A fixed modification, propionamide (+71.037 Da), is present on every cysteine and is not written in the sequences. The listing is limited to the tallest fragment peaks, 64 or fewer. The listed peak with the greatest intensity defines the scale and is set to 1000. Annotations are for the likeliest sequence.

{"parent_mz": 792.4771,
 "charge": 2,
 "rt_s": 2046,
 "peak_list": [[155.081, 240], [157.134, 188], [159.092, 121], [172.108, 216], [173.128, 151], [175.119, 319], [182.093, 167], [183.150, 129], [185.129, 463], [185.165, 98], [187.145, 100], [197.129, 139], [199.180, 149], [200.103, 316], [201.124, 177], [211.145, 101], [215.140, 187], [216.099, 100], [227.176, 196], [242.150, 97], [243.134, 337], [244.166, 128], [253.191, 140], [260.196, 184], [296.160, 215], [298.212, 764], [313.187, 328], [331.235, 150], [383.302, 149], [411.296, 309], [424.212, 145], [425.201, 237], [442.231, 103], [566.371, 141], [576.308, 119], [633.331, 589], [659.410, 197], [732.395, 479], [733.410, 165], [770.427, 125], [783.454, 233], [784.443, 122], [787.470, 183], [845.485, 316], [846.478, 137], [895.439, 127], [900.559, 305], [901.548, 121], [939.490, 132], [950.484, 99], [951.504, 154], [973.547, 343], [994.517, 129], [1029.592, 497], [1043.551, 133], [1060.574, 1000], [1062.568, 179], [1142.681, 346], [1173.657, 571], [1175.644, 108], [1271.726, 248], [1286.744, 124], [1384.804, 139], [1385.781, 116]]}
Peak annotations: 175.119 is y1 | 576.308 is y5 | 633.331 is y6 | 732.395 is y7 | 845.485 is y8 | 973.547 is y9 | 1060.574 is y10 | 1173.657 is y11 | 1286.744 is y12 | 185.129 is b2 | 298.212 is b3 | 411.296 is b4 | 1043.551 is y10-NH3 | 157.134 is a2 | 383.302 is a4
Interpretation: LALLLSQLVGSQSVR (confident)
Formula: C70H126N20O21; Monoisotopic mass: 1582.9406 Da; Precursor error: -0.6 ppm; Matched intensity: 40%; Bond coverage: 10 of 14; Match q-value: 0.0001; From protein: Nuclear pore complex protein Nup98-Nup96 (Nup98, Q6PFD9); Residues: 1357-1371; Order not fixed by the main ion series: L1-A2, S11-V14

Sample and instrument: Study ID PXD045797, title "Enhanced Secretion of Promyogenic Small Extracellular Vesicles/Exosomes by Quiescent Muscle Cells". Derived from Mus musculus. The study asks how small extracellular vesicles (exosomes) secreted by C2C12 muscle cells differ between cell states: proliferating myoblasts, quiescent (G0) myoblasts and differentiated myotubes. Exosomes were purified by ultracentrifugation and profiled by LC-MS/MS proteomics. Sample conditions: strain: C2C12A2 myoblast subclone; material: small extracellular vesicles (exosomes) from culture supernatant; extract: ultracentrifugation exosome pellet, SDS-PAGE in-gel trypsin digest. Digested with trypsin. MS2 spectra: HCD, acquired on Orbitrap Exploris 240.